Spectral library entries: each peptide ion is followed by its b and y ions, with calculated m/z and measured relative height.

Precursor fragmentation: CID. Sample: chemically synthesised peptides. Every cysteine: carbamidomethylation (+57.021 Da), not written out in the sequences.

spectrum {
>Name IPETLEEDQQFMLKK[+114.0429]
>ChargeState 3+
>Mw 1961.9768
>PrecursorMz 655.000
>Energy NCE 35
"211.144","3" b2
"251.671","4" y3 2+
"261.156","23" y1
"317.191","5" y4 2+
"340.187","6" b3
"389.251","31" y2
"390.725","19" y5 2+
"441.234","6" b4
"454.755","10" y6 2+
"502.335","58" y3
"518.784","21" y7 2+
"554.318","29" b5
"576.297","23" y8 2+
"633.375","100" y4
"640.819","15" y9 2+
"683.361","35" b6
"705.340","6" y10 2+
"761.882","12" y11 2+
"780.444","86" y5
"812.404","34" b7
"851.921","9" b14 2+
"876.927","25" y13 2+
"908.502","20" y6
"925.454","51" y14 2+
"927.431","28" b8
"1036.561","1" y7
"1055.489","16" b9
"1183.548","28" b10
"1330.616","6" b11
"1461.657","1" b12
}

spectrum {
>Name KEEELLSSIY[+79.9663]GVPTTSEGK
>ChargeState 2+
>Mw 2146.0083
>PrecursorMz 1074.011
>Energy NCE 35
"387.187","1" b3
"420.209","4" y4
"516.230","4" b4
"521.257","4" y5
"622.304","2" y6
"629.314","7" b5
"665.302","1" b11 2+
"714.837","3" b12 2+
"719.357","100" y7
"742.398","22" b6
"818.425","5" y8
"829.430","10" b7
"875.447","16" y9
"916.462","5" b8
"945.443","1" y17 2+
"1000.959","1" b18 2+
"1029.546","14" b9
"1118.477","20" y10
"1231.561","9" y11
"1272.576","11" b10
"1318.593","15" y12
"1329.597","3" b11
"1405.625","30" y13
"1428.666","77" b12
"1518.709","9" y14
"1525.719","1" b13
"1626.766","2" b14
"1631.793","5" y15
"1727.814","2" b15
"1760.835","1" y16
"1943.889","3" b17
}

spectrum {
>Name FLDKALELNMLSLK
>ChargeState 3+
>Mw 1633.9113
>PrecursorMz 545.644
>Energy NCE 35
"260.197","2" y2
"261.160","11" b2
"344.705","3" b6 2+
"347.229","11" y3
"353.202","5" y6 2+
"376.187","1" b3
"409.226","6" b7 2+
"409.744","15" y7 2+
"460.313","19" y4
"465.768","12" b8 2+
"474.265","3" y8 2+
"504.282","2" b4
"522.790","13" b9 2+
"530.807","3" y9 2+
"566.326","1" y10 2+
"575.319","3" b5
"588.310","10" b10 2+
"591.353","16" y5
"630.373","3" y11 2+
"644.852","4" b11 2+
"688.403","100" b6
"705.396","30" y6
"744.910","13" b13 2+
"817.445","20" b7
"818.480","20" y7
"930.529","7" b8
"947.523","2" y8
"1044.572","3" b9
}

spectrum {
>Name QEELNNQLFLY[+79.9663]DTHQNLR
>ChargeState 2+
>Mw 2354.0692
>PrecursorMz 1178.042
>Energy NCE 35
"402.246","14" y3
"530.305","30" y4
"614.278","1" b5
"667.363","28" y5
"693.814","10" y10 2+
"728.321","6" b6
"750.356","3" y11 2+
"768.411","79" y6
"814.385","4" y12 2+
"856.380","3" b7
"871.406","30" y13 2+
"883.438","78" y7
"913.393","5" b14 2+
"928.428","50" y14 2+
"969.464","1" b8
"977.423","2" b15 2+
"984.970","58" y15 2+
"1049.491","27" y16 2+
"1114.013","5" y17 2+
"1126.468","84" y8
"1229.616","2" b10
"1239.552","77" y9
"1386.620","100" y10
"1472.646","4" b11
"1499.704","39" y11
"1587.673","2" b12
"1627.763","7" y12
"1741.806","5" y13
"1825.779","1" b14
"1855.849","2" y14
"1953.838","1" b15
}